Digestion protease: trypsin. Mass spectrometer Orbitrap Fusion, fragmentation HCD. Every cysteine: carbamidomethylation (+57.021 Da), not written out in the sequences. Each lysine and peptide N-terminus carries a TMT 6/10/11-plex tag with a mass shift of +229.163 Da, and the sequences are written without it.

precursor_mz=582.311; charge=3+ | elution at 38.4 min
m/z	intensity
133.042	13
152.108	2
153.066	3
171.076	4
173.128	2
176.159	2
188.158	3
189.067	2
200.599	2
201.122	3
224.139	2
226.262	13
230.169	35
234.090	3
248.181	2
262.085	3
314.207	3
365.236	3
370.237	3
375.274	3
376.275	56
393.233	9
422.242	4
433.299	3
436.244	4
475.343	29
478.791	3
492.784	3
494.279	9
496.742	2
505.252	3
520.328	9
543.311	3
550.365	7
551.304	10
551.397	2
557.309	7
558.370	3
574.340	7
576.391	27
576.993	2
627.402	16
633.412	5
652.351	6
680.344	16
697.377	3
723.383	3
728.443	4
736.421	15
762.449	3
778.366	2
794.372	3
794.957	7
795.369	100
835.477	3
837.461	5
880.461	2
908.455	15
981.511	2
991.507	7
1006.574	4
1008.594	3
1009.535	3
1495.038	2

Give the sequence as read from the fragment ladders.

Converting the precursor at m/z 582.311 (3+) to neutral mass gives 1743.911 Da.

From a start of water plus a proton (19.018), the y ions read from the C-terminal end:
y1 376.275: +357.257 = K(+229.16)
y2 475.343: +99.068 = V
y3 576.391: +101.048 = T
y4 736.421: +160.030 = C(+57.02)
y5 837.461: +101.040 = T
How far from the last y ion to MH+? 907.46 = a gap (residues unknown)

b fragments, read from the N-terminus, starting with one proton (1.007):
b1 393.233: +392.226 = Y with the terminal +229.16
b2 494.279: +101.046 = T
b3 551.304: +57.025 = G
b4 680.344: +129.040 = E
b5 795.369: +115.025 = D
b6 908.455: +113.086 = L/I

Matched peptide: YTGEDLTCTVK. Calculated mass: 1743.912 Da. The masses do not tell L from I, so that choice is not read from the ladders.

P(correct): 99%
Annotated peaks: 795.369 -> b_5, 376.275 -> y_1, 230.169 -> cleaved tag, 475.343 -> y_2, 576.391 -> y_3, 680.344 -> b_4, 908.455 -> b_6, 736.421 -> y_4, 133.042 -> Imm-C(cam), 551.304 -> b_3, 494.279 -> b_2, 393.233 -> b_1, 652.351 -> a_4, 837.461 -> y_5, 234.090 -> internal TC-CO, 201.122 -> internal TV, 262.085 -> internal TC, 365.236 -> a_1, 880.461 -> a_6, 173.128 -> internal TV-CO